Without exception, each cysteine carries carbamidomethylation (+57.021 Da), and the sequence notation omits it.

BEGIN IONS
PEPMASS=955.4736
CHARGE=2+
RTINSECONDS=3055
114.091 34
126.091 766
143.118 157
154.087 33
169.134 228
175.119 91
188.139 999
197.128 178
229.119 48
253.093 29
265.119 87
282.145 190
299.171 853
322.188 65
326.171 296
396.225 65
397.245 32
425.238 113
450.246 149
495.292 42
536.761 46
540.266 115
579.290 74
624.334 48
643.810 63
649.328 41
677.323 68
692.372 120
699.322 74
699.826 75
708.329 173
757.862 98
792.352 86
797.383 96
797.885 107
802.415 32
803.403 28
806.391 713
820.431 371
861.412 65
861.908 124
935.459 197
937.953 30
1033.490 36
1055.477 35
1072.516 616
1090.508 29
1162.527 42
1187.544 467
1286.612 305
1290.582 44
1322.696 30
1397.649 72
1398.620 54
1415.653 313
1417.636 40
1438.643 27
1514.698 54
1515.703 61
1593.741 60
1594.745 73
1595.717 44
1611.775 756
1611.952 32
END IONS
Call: [+42.0106]-KQPVEVDHDQLEQFR, probability 95%
PTMs: acetylation on the N-terminus
Formula: C83H128N24O28
Monoisotopic mass: 1908.9330 Da
Cleavages seen: 13 of 14
Protein: Carbonic anhydrase 5B, mitochondrial (CA5B, Q9Y2D0)
Residues: 249-263
Precursor neutral mass: 1908.933 Da
Order not fixed by the main ion series: K1-Q2
Peak labels: 143.118 a(1); 169.134 int(PV-CO); 175.119 y(1); 197.128 int(PV); 229.119 int(VE); 253.093 int(DH); 282.145 b(2)-NH3; 299.171 b(2); 322.188 y(2); 326.171 int(PVE); 396.225 b(3); 425.238 int(PVEV); 450.246 y(3); 495.292 b(4); 536.761 y(8)++; 540.266 int(PVEVD); 579.290 y(4); 624.334 b(5); 643.810 y(10)++; 677.323 int(PVEVDH); 692.372 y(5); 699.322 y(11)-H2O++; 699.826 y(11)-H2O++ isotope; 708.329 y(11)++; 757.862 y(12)++; 797.383 y(13)-H2O++; 797.885 y(13)-NH3++; 802.415 y(6)-H2O; 803.403 y(6)-NH3; 806.391 y(13)++; 820.431 y(6); 861.412 y(14)-H2O++; 861.908 y(14)-NH3++; 935.459 y(7); 1072.516 y(8); 1090.508 b(9); 1187.544 y(9); 1286.612 y(10); 1397.649 y(11)-H2O; 1398.620 y(11)-NH3; 1415.653 y(11); 1594.745 y(13)-NH3; 1611.775 y(13)

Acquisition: The sample derives from Homo sapiens. Recorded for this sample: clinical group: histologically normal; time: adult; material: testis; extract: basic reversed-phase peptide fractionation; method: basic reversed-phase fractionation, LTQ Orbitrap Elite; fraction: 23. The peptides come from proteins digested with trypsin. Precursor fragmentation: HCD.